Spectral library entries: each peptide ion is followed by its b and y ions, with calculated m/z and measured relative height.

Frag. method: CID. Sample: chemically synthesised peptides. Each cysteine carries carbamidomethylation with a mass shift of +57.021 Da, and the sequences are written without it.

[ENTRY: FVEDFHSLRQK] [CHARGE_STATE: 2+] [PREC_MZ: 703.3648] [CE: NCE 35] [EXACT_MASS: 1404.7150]
• 247.144 [238] (b2)
• 275.171 [71] (y2)
• 376.187 [143] (b3)
• 384.727 [48] (y6++)
• 431.272 [262] (y3)
• 458.262 [214] (y7++)
• 491.214 [381] (b4)
• 515.775 [381] (y8++)
• 544.357 [262] (y4)
• 566.283 [214] (b9++)
• 580.296 [667] (y9++)
• 630.312 [714] (b10++)
• 631.389 [929] (y5)
• 638.282 [167] (b5)
• 768.448 [738] (y6)
• 775.341 [500] (b6)
• 862.373 [167] (b7)
• 915.516 [1000] (y7)
• 975.457 [143] (b8)
• 1030.543 [262] (y8)
• 1131.558 [238] (b9)
• 1159.585 [286] (y9)
• 1259.617 [71] (b10)
//

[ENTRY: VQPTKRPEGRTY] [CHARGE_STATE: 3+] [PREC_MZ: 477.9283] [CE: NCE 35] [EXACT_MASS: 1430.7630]
• 228.134 [50] (b2)
• 439.230 [30] (y3)
• 602.825 [1000] (y10++)
//

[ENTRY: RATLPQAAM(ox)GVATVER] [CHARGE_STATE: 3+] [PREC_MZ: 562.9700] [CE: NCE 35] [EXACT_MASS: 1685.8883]
• 175.119 [30] (y1)
• 270.169 [10] (b5++)
• 304.162 [180] (y2)
• 329.193 [30] (b3)
• 334.198 [110] (b6++)
• 337.695 [10] (y6++)
• 366.206 [30] (y7++)
• 369.716 [450] (b7++)
• 403.230 [190] (y3)
• 405.235 [590] (b8++)
• 439.724 [250] (y8++)
• 442.277 [220] (b4)
• 475.242 [150] (y9++)
• 478.753 [720] (b9++)
• 504.278 [450] (y4)
• 507.263 [470] (b10++)
• 510.761 [120] (y10++)
• 539.330 [40] (b5)
• 556.798 [200] (b11++)
• 575.315 [1000] (y5)
• 592.316 [680] (b12++)
• 623.316 [110] (y12++)
• 642.840 [210] (b13++)
• 667.389 [150] (b6)
• 674.383 [170] (y6)
• 679.858 [30] (y13++)
• 692.374 [270] (b14++)
• 730.382 [10] (y14++)
• 731.405 [600] (y7)
• 738.426 [190] (b7)
• 756.896 [310] (b15++)
• 809.463 [180] (b8)
• 878.440 [350] (y8)
• 949.477 [80] (y9)
• 956.498 [50] (b9)
• 1013.520 [40] (b10)
• 1020.514 [30] (y10)
//

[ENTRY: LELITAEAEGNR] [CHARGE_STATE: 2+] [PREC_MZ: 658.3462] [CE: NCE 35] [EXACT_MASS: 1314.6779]
• 243.134 [230] (b2)
• 289.162 [30] (y2)
• 346.183 [250] (y3)
• 356.218 [370] (b3)
• 424.199 [20] (y8++)
• 469.302 [290] (b4)
• 475.226 [270] (y4)
• 537.283 [150] (y10++)
• 546.263 [320] (y5)
• 570.350 [170] (b5)
• 601.804 [20] (y11++)
• 641.387 [260] (b6)
• 675.306 [400] (y6)
• 746.343 [410] (y7)
• 770.429 [180] (b7)
• 841.467 [150] (b8)
• 847.390 [1000] (y8)
• 960.474 [290] (y9)
• 970.509 [180] (b9)
• 1027.531 [40] (b10)
• 1073.559 [270] (y10)
• 1141.573 [40] (b11)
//

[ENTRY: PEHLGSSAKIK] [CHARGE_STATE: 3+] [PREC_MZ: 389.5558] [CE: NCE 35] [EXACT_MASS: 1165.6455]
• 130.602 [162] (y2++)
• 147.113 [162] (y1)
• 182.584 [41] (b3++)
• 194.650 [41] (y3++)
• 227.103 [189] (b2)
• 230.168 [95] (y4++)
• 239.126 [122] (b4++)
• 260.197 [122] (y2)
• 267.637 [297] (b5++)
• 273.684 [284] (y5++)
• 311.153 [189] (b6++)
• 317.200 [149] (y6++)
• 345.711 [432] (y7++)
• 354.669 [216] (b7++)
• 364.162 [635] (b3)
• 402.253 [203] (y8++)
• 454.235 [270] (b9++)
• 459.329 [297] (y4)
• 470.782 [1000] (y9++)
• 477.246 [257] (b4)
• 510.777 [432] (b10++)
• 534.267 [243] (b5)
• 535.304 [473] (y10++)
• 546.361 [230] (y5)
• 621.299 [68] (b6)
• 633.393 [162] (y6)
• 690.414 [176] (y7)
• 708.331 [41] (b7)
• 779.368 [54] (b8)
• 803.499 [27] (y8)
• 907.463 [27] (b9)
//

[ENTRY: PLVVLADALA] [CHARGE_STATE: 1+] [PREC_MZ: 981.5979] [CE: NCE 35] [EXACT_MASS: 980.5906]
• 409.281 [30] (b4)
• 522.365 [50] (b5)
• 573.324 [20] (y6)
• 593.402 [120] (b6)
• 708.429 [210] (b7)
• 779.466 [560] (b8)
• 892.550 [1000] (b9)
//

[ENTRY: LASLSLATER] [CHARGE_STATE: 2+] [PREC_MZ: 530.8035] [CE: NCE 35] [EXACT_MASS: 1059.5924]
• 175.119 [30] (y1)
• 185.128 [180] (b2)
• 272.160 [130] (b3)
• 304.162 [100] (y2)
• 385.245 [160] (b4)
• 395.227 [30] (y7++)
• 405.209 [380] (y3)
• 438.743 [230] (y8++)
• 472.277 [380] (b5)
• 474.261 [60] (y9++)
• 476.246 [680] (y4)
• 585.361 [180] (b6)
• 589.330 [420] (y5)
• 656.398 [130] (b7)
• 676.362 [1000] (y6)
• 757.445 [40] (b8)
• 789.446 [180] (y7)
• 876.479 [970] (y8)
• 886.488 [20] (b9)
• 947.516 [50] (y9)
//

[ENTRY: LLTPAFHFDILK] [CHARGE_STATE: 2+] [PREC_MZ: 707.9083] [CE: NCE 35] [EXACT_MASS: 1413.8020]
• 227.175 [40] (b2)
• 260.197 [20] (y2)
• 328.223 [90] (b3)
• 373.281 [50] (y3)
• 460.255 [30] (y7++)
• 488.308 [30] (y4)
• 496.313 [50] (b5)
• 544.300 [630] (y9++)
• 594.824 [1000] (y10++)
• 634.856 [20] (b11++)
• 635.376 [50] (y5)
• 643.381 [30] (b6)
• 651.366 [50] (y11++)
• 772.435 [90] (y6)
• 780.440 [20] (b7)
• 919.504 [90] (y7)
• 927.509 [10] (b8)
• 990.541 [50] (y8)
• 1042.536 [60] (b9)
• 1087.594 [490] (y9)
• 1155.620 [30] (b10)
• 1188.641 [100] (y10)
• 1268.704 [50] (b11)
//

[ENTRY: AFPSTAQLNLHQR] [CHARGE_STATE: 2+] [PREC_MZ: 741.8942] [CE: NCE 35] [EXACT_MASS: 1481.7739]
• 303.178 [30] (y2)
• 440.236 [40] (y3)
• 540.799 [20] (y9++)
• 553.320 [30] (y4)
• 575.282 [20] (b6)
• 632.841 [1000] (y11++)
• 667.363 [60] (y5)
• 703.341 [10] (b7)
• 706.376 [30] (y12++)
• 780.448 [50] (y6)
• 816.425 [20] (b8)
• 908.506 [60] (y7)
• 979.543 [50] (y8)
• 1043.552 [20] (b10)
• 1080.591 [20] (y9)
• 1167.623 [20] (y10)
• 1180.611 [30] (b11)
• 1264.676 [40] (y11)
• 1308.670 [10] (b12)
//

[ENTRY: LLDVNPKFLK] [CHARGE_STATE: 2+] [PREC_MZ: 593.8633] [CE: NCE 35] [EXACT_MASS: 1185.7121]
• 227.175 [196] (b2)
• 260.197 [71] (y2)
• 342.202 [411] (b3)
• 373.732 [161] (y6++)
• 407.265 [161] (y3)
• 423.266 [161] (y7++)
• 441.271 [71] (b4)
• 480.779 [643] (y8++)
• 520.811 [36] (b9++)
• 535.360 [54] (y4)
• 537.321 [589] (y9++)
• 555.314 [143] (b5)
• 632.413 [554] (y5)
• 746.456 [571] (y6)
• 780.461 [36] (b7)
• 845.524 [339] (y7)
• 927.530 [161] (b8)
• 960.551 [1000] (y8)
• 1040.614 [268] (b9)
• 1073.635 [36] (y9)
//

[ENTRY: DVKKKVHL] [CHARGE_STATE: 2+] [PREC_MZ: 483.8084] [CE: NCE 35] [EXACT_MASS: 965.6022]
• 215.103 [20] (b2)
• 236.150 [80] (b4++)
• 269.161 [90] (y2)
• 343.198 [20] (b3)
• 349.732 [10] (b6++)
• 368.229 [170] (y3)
• 376.761 [580] (y6++)
• 418.261 [820] (b7++)
• 426.295 [1000] (y7++)
• 471.293 [80] (b4)
• 496.324 [70] (y4)
• 599.388 [20] (b5)
• 624.419 [290] (y5)
• 698.456 [50] (b6)
• 752.514 [110] (y6)
//

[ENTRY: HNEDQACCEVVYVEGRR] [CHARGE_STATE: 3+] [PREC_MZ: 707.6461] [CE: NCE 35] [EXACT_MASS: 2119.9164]
• 252.109 [60] (b2)
• 381.152 [10] (b3)
• 388.242 [20] (y3)
• 489.280 [40] (y8++)
• 496.179 [60] (b4)
• 572.693 [20] (b9++)
• 622.227 [10] (b10++)
• 624.237 [20] (b5)
• 633.817 [30] (y10++)
• 671.761 [20] (b11++)
• 695.274 [20] (b6)
• 713.832 [20] (y11++)
• 749.350 [120] (y12++)
• 779.416 [20] (y6)
• 813.380 [380] (y13++)
• 855.305 [20] (b7)
• 870.893 [320] (y14++)
• 878.484 [10] (y7)
• 935.415 [670] (y15++)
• 973.910 [70] (b16++)
• 992.436 [1000] (y16++)
• 1144.378 [20] (b9)
• 1243.447 [10] (b10)
//

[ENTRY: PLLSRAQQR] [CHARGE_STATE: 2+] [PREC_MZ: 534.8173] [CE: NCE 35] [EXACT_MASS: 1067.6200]
• 175.119 [400] (y1)
• 211.144 [720] (b2)
• 303.178 [120] (y2)
• 324.228 [240] (b3)
• 329.691 [40] (y5++)
• 373.207 [120] (y6++)
• 383.732 [40] (b7++)
• 411.260 [120] (b4)
• 429.749 [320] (y7++)
• 431.236 [200] (y3)
• 447.761 [200] (b8++)
• 486.291 [320] (y8++)
• 502.273 [920] (y4)
• 567.361 [320] (b5)
• 638.398 [160] (b6)
• 745.406 [80] (y6)
• 766.457 [400] (b7)
• 858.490 [80] (y7)
• 894.516 [1000] (b8)
//

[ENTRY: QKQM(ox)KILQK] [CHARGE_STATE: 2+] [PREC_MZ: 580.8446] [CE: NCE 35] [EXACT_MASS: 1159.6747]
• 275.171 [500] (y2)
• 388.255 [500] (y3)
• 501.340 [250] (y4)
• 507.792 [500] (b8++)
• 516.815 [1000] (y8++)
• 1014.576 [250] (b8)
//